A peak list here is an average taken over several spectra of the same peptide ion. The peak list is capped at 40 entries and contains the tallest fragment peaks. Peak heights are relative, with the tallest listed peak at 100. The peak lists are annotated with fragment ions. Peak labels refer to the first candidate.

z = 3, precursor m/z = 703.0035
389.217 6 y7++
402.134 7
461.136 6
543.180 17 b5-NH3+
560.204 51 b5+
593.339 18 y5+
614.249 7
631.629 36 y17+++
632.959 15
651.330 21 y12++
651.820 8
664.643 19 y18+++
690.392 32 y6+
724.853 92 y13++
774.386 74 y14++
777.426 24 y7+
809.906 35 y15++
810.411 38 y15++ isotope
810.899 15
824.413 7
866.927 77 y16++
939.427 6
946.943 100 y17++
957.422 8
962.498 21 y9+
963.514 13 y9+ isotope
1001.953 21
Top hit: DVC[Carbamidomethyl]NAVFAMHGQSPPIAHR
Estimated probability: 99%
Modifications: carbamidomethylation on C3
Molecular formula: C90H139N29O26S2
Monoisotopic mass: 2105.9887 Da
Matched intensity: 87%
Bonds covered: 11 of 18
Residues whose order the peaks leave open: A8-H10, G11-Q12, P15-R19

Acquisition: The origin of the sample is Zea mays. Fragmentation was carried out by CID.